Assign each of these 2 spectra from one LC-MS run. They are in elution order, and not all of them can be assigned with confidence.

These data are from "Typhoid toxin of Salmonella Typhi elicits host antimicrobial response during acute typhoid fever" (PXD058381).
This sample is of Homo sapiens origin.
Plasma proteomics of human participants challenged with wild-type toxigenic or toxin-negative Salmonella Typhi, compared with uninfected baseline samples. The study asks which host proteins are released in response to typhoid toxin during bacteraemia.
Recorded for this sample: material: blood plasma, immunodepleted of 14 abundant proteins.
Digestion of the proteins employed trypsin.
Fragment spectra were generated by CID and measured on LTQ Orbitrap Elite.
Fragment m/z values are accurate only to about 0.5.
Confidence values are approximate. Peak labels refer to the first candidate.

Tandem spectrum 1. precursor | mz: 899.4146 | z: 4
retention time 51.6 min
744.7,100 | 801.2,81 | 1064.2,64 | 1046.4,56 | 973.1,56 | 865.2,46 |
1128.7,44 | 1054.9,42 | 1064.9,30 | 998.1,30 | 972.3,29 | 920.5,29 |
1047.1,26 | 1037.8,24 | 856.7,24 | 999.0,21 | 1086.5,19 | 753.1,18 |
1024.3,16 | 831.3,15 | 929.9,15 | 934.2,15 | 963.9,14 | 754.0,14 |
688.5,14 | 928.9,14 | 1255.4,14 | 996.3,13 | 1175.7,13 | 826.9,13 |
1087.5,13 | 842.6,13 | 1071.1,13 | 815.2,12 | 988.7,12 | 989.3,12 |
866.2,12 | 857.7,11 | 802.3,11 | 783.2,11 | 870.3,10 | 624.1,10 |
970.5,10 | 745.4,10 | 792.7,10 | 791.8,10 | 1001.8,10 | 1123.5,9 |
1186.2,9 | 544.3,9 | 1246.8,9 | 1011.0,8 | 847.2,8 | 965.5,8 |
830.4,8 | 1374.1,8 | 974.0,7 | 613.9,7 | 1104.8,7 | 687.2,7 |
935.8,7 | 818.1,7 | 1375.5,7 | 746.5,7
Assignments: 624.1 b(10)^2, 687.2 y(12)^2, 688.5 b(11)^2, 744.7 y(13)^2, 753.1 b(12)^2, 801.2 y(14)^2, 830.4 a(7), 865.2 y(15)^2, 870.3 y(22)^3 or b(14)^2, 928.9 y(16)^2, 934.2 b(15)^2, 970.5 b(8)-NH3, 972.3 y(17)^2, 998.1 b(16)^2, 1046.4 y(18)^2, 1054.9 b(17)^2, 1086.5 b(9), 1087.5 b(9) iso1, 1255.4 y(21)^2, 1375.5 b(11)
Potential peptides: {"VLNC[Carbamidomethyl]DKQEVC[Carbamidomethyl]EEFSQQLNSN[Deamidated]GC[Carbamidomethyl]ITQQVHTK": "low", "VLNC[Carbamidomethyl]DKQEVC[Carbamidomethyl]EEFSQQLNSNGC[Carbamidomethyl]ITQ[Deamidated]QVHTK": "very low", "VLNC[Carbamidomethyl]DKQEVC[Carbamidomethyl]EEFSQQLNSNGC[Carbamidomethyl]ITQQ[Deamidated]VHTK": "very low", "VLNC[Carbamidomethyl]DKQEVC[Carbamidomethyl]EEFSQQLN[Deamidated]SNGC[Carbamidomethyl]ITQQVHTK": "very low"}
Too few site-determining ions to place the modification firmly.

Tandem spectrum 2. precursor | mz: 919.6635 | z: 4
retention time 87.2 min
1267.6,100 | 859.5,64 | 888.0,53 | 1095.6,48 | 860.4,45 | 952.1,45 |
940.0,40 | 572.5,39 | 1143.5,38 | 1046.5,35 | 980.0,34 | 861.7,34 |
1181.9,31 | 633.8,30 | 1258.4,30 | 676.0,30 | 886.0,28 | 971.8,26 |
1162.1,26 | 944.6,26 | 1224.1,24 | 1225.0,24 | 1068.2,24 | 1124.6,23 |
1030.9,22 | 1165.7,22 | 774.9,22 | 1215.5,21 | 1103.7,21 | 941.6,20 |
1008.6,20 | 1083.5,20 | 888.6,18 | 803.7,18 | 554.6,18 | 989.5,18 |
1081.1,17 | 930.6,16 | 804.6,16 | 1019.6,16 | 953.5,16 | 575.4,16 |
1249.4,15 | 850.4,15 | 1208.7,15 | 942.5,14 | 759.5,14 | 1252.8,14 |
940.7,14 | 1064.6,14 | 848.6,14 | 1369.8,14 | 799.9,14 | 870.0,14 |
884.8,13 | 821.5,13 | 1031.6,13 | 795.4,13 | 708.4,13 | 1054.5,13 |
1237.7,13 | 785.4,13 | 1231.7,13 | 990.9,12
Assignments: 572.5 y(11)^2, 633.8 b(11)^2, 785.4 y(7)-H2O, 859.5 y(16)^2, 888.0 b(15)^2, 944.6 b(16)^2, 980.0 b(17)^2, 989.5 y(9), 1030.9 b(18)^2, 1046.5 y(10), 1103.7 b(10), 1143.5 y(11)
Potential peptides: {"ADDKVYPGEQYTYMLLATEEQSPGEGD[Dehydrated]GNC[Carbamidomethyl]VTR": "very low", "ADDKVYPGEQYTYMLLATEEQSPGEGDGNC[Carbamidomethyl]VT[Dehydrated]R": "very low"}
Too few site-determining ions to place the modification firmly.